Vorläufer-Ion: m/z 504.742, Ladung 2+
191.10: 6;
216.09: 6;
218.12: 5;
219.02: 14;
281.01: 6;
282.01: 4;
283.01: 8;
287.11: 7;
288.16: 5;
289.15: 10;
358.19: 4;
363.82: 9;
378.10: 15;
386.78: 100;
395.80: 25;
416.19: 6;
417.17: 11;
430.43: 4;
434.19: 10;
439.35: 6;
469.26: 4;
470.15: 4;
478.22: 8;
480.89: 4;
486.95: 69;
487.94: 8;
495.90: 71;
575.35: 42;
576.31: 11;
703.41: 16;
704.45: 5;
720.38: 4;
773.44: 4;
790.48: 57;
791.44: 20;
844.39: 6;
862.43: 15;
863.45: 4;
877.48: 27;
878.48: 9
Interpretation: MSSQASQAAK
P(correct): 0.99
Modified residues: none; Intensity explained: 71%; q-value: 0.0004; Precursor neutral mass: 1007.469 Da
Peaks accounted for: 218.12 -> y2, 289.15 -> y3, 575.35 -> y6, 703.41 -> y7, 790.48 -> y8, 395.80 -> y8^2, 877.48 -> y9, 439.35 -> y9^2, 219.02 -> b2, 434.19 -> b4, 720.38 -> b7, 862.43 -> b9, 386.78 -> y8-H2O^2, 416.19 -> b4-H2O, 417.17 -> b4-NH3, 844.39 -> b9-H2O, 191.10 -> a2, 495.90 -> prec-H2O^2, 576.31 -> y6 13C, 704.45 -> y7 13C, 863.45 -> b9 13C, 878.48 -> y9 13C

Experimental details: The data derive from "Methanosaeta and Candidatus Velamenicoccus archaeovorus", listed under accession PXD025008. The protease here was trypsin. Instrument = LTQ Orbitrap Velos; fragmentation = CID. Fragments were measured at unit resolution, so match them within 0.5 m/z.